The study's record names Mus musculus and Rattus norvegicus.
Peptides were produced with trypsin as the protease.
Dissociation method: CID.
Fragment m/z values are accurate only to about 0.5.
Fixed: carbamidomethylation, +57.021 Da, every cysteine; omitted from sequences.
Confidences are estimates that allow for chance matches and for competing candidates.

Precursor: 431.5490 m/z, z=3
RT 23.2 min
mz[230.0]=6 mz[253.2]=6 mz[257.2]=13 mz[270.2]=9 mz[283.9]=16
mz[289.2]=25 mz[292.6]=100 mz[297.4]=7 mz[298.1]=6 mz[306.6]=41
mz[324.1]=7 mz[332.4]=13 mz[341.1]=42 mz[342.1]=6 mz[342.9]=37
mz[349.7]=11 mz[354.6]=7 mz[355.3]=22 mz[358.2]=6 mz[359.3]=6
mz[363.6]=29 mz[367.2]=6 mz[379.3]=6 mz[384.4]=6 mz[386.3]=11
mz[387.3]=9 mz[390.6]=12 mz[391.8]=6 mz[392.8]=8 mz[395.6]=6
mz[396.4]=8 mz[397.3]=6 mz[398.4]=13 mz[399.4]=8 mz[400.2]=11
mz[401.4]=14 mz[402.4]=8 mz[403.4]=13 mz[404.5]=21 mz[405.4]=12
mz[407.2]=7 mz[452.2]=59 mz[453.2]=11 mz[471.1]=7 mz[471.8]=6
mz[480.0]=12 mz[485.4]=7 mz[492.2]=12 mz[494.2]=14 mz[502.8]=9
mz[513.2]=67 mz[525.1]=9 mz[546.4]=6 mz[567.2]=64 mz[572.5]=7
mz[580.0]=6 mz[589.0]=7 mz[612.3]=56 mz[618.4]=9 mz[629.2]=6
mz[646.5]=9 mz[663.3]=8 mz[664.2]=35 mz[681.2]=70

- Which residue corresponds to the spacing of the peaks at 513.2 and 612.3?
  The peaks are 99.1 apart, matching valine (V) with residue mass 99.1.

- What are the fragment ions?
  y2 = 289.2, y3 = 452.2, y4 = 567.2, y5 = 681.2, y5++ = 341.1, y6++ = 390.6, b2 = 270.2, b4 = 513.2, b4++ = 257.2, b5 = 612.3, b5++ = 306.6, b6++ = 363.6, b8++ = 502.8, y3 iso1 = 453.2

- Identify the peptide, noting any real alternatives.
  LRQDVNDYNR (confident)

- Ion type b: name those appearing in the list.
  b2, b4, b5, b6 and b8.

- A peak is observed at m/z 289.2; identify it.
  Peak m/z 289.2 -> y2: the last 2 residues (NR), charge 1+.

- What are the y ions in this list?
  y2, y3, y4, y5 and y6.